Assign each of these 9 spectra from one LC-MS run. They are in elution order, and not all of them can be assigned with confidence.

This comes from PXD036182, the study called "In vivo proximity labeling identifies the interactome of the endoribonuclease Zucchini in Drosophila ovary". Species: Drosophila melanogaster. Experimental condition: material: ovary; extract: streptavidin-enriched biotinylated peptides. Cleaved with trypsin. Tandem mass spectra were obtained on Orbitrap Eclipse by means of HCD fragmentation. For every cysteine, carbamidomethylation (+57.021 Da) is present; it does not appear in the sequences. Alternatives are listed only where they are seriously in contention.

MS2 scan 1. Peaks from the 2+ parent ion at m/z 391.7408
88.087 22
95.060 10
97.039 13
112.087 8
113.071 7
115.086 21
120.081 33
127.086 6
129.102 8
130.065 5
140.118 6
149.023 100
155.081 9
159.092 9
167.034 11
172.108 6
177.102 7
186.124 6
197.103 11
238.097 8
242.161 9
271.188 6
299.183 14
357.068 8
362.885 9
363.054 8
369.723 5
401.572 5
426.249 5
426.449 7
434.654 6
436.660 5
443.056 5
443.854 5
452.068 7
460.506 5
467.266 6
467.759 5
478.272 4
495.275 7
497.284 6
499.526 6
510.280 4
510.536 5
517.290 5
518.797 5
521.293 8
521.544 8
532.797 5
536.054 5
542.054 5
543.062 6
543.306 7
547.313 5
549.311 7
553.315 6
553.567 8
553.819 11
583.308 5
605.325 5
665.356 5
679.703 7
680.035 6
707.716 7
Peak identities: nothing assigned
Possible peptides: no confident match

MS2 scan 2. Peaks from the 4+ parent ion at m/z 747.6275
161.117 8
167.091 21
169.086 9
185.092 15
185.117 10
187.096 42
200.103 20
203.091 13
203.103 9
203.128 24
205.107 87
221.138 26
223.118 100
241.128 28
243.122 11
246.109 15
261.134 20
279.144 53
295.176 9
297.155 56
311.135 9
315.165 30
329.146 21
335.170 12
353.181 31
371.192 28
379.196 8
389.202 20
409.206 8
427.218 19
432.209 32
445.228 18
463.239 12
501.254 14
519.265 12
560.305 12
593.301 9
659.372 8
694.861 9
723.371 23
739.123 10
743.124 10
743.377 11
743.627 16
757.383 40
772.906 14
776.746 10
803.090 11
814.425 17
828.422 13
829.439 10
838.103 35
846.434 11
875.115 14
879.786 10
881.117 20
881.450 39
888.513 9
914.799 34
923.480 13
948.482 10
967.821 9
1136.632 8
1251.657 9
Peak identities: nothing assigned
Possible peptides: no confident match

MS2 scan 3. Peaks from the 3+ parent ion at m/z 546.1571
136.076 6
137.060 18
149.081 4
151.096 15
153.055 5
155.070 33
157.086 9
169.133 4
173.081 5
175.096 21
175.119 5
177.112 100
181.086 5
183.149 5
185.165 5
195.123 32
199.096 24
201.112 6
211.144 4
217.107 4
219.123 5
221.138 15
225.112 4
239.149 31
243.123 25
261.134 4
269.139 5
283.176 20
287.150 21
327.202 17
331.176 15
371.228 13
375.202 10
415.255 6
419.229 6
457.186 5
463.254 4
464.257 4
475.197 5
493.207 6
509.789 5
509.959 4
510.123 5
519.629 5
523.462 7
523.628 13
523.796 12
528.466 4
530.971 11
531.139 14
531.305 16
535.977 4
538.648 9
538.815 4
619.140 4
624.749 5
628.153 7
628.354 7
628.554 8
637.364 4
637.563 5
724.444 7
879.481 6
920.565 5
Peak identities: nothing assigned
Possible peptides: unknown

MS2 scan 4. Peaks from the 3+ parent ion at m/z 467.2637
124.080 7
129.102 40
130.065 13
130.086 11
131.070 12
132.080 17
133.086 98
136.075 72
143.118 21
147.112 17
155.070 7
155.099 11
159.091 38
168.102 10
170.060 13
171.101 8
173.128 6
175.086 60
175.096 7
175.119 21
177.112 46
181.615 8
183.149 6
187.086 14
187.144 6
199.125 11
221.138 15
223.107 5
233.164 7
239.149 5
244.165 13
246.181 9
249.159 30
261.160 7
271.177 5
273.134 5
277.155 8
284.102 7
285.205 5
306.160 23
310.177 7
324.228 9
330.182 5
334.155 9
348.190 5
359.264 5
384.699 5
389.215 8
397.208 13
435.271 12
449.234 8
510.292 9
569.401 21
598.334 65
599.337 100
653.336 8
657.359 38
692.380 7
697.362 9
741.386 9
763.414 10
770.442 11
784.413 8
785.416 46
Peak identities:
- 147.112: y1 +K
- 246.181: y2 +V
- 359.264: y3 +L
- 569.401: y5 +PI
- 285.205: y5(2+)
- 129.102: y1-H2O
- 130.086: y1-NH3
- 284.102: b2-NH3
- 273.134: a2
- 159.091: imm(W)
Possible peptides:
  WNWDTKPILVK, 75%
  something else, 25%

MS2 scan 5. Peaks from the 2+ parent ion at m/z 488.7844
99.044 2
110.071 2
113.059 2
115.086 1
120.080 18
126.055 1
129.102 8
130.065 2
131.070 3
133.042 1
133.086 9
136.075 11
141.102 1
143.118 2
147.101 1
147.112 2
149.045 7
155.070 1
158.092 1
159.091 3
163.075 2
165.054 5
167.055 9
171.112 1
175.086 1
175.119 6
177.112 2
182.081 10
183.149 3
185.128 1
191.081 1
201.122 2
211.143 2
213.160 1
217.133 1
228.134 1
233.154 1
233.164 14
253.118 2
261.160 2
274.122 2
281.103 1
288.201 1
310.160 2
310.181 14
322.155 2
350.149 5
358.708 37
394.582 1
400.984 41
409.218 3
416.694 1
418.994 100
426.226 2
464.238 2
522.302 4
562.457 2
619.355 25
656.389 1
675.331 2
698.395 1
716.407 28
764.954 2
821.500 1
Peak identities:
- 175.119: y1 +R
- 409.218: y3 +SF
- 522.302: y4 +I
- 619.355: y5 +P
- 310.181: y5(2+)
- 716.407: y6 +P
- 358.708: y6(2+)
- 261.160: b2 +LF
- 158.092: y1-NH3
- 698.395: y6-H2O
- 233.164: a2
- 120.080: imm(F)
Possible peptides:
  LFPPISFR, 80%
  something else, 20%

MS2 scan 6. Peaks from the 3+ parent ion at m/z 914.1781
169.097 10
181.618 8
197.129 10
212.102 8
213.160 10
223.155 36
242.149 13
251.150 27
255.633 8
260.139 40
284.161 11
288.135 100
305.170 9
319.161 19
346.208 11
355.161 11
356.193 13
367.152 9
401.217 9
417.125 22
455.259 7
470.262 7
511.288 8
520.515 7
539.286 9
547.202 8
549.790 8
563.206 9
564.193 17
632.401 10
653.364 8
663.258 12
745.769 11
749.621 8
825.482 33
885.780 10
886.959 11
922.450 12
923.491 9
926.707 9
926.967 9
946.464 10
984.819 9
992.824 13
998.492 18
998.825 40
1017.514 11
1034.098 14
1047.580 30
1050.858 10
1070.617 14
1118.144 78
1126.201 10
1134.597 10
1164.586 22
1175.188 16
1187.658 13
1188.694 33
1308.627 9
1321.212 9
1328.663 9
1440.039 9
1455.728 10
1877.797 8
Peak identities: nothing assigned
Possible peptides: unassigned

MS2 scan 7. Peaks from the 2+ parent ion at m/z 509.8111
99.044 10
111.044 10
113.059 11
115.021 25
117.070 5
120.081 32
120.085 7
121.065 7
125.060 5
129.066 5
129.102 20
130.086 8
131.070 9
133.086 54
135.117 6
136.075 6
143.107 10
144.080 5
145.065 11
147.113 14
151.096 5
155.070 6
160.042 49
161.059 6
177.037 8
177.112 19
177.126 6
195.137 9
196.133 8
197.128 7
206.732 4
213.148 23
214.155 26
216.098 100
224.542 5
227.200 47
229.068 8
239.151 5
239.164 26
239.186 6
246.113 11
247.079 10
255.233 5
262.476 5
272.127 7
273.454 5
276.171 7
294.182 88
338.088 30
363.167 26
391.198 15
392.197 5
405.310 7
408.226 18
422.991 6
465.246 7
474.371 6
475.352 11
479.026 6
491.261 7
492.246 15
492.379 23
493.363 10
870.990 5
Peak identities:
- 147.113: y1 +K
- 216.098: b2 +QS
- 363.167: b3 +F
- 491.261: b4 +K
- 129.102: y1-H2O
- 130.086: y1-NH3
- 120.081: imm(F)
Possible peptides:
  QSFKRPKK, 30%
  something else, 70%

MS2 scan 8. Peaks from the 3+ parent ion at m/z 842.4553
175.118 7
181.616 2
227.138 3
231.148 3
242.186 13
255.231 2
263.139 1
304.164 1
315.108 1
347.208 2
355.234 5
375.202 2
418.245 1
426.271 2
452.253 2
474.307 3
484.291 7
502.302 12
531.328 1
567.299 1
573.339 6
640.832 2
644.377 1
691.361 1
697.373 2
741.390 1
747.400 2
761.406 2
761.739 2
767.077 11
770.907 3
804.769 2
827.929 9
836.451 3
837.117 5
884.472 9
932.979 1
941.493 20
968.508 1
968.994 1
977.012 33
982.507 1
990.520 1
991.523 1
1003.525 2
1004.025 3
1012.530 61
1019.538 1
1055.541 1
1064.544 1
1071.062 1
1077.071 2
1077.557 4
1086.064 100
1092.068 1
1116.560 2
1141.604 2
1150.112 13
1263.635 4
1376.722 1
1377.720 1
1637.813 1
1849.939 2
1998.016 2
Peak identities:
- 175.118: y1 +R
- 304.164: y2 +E
- 375.202: y3 +A
- 747.400: y7
- 452.253: y8(2+) +R
- 567.299: y10(2+) +TE
- 640.832: y11(2+) +F
- 697.373: y12(2+) +L
- 770.907: y13(2+) +F
- 827.929: y14(2+) +N
- 884.472: y15(2+) +L
- 941.493: y16(2+) +N
- 977.012: y17(2+) +A
- 1012.530: y18(2+) +A
- 1086.064: y19(2+) +F
- 1150.112: y20(2+) +K
- 767.077: y20(3+)
- 804.769: y21(3+) +L
- 227.138: b2 +[Acetyl]-AL
- 355.234: b3 +K
- 502.302: b4 +F
- 573.339: b5 +A
- 644.377: b6 +A
- 1019.538: b18(2+)
- 1116.560: y10-NH3
- 1263.635: y11-NH3
- 1376.722: y12-NH3
- 1637.813: y14-NH3
- 932.979: y16-NH3(2+)
- 1003.525: y18-H2O(2+)
- 1004.025: y18-NH3(2+)
- 1077.557: y19-NH3(2+)
- 1141.604: y20-NH3(2+)
- 484.291: b4-H2O
- 741.390: b7-NH3
- 474.307: a4
- 836.451: precursor-H2O(3+)
- 242.186: LK internal
- 347.208: KFA internal
- 418.245: KFAA internal
- 1377.720: y12-NH3 iso1
Possible peptides:
  [Acetyl]-ALKFAANLNFLFTERATSIAER, 99%

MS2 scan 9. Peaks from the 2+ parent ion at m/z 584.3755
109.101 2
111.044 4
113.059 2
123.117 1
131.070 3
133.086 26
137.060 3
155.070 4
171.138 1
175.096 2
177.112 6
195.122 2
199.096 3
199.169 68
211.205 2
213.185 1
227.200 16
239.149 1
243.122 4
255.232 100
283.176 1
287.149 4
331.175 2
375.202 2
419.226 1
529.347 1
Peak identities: nothing assigned
Possible peptides: unidentified